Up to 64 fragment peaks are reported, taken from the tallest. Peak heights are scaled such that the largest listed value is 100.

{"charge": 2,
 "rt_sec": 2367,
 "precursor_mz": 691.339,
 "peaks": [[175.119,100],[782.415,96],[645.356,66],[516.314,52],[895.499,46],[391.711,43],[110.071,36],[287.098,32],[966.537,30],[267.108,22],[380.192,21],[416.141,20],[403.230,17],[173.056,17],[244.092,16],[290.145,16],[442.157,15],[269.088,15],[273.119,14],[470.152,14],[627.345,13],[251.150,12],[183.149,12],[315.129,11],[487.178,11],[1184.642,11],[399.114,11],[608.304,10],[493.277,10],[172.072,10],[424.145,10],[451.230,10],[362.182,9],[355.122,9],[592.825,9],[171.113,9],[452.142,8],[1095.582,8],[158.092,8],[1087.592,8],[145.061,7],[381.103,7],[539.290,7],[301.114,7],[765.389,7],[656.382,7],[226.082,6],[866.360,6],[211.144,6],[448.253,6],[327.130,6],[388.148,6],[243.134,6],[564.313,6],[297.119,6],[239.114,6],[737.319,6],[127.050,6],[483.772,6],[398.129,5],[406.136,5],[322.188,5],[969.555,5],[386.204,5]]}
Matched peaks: 175.119 [y1], 290.145 [y2], 403.230 [y3], 516.314 [y4], 645.356 [y5], 782.415 [y6], 391.711 [y6 2+], 895.499 [y7], 448.253 [y7 2+], 966.537 [y8], 483.772 [y8 2+], 1095.582 [y9], 173.056 [b2], 287.098 [b3], 416.141 [b4], 487.178 [b5], 737.319 [b7], 866.360 [b8], 158.092 [y1-NH3], 273.119 [y2-NH3], 386.204 [y3-NH3], 627.345 [y5-H2O], 765.389 [y6-NH3], 539.290 [y9-H2O 2+], 269.088 [b3-H2O], 398.129 [b4-H2O], 399.114 [b4-NH3], 470.152 [b5-NH3], 145.061 [a2], 388.148 [a4], 172.072 [internal-GN], 226.082 [internal-NE-H2O], 239.114 [internal-HE-CO], 243.134 [internal-EL], 244.092 [internal-NE], 251.150 [internal-LH], 267.108 [internal-HE], 297.119 [internal-NEA-H2O], 301.114 [internal-GNE], 315.129 [internal-NEA], 322.188 [internal-ALH], 362.182 [internal-LHE-H2O], 380.192 [internal-LHE], 451.230 [internal-EALH], 493.277 [internal-LHEL], 110.071 [imm(H)]
Best candidate: DGNEALHELIDR
Reliability: confident
Alternative assignments: none
Modified residues: none | Chemical formula: C57H92N18O22 | Monoisotopic mass: 1380.6634 Da | Neutral mass: 1380.663 Da | Order not shown by the fragments: D1-G2

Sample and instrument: Sample conditions: run type: standard. Which fragmentation method? HCD. Source: synthetic peptides.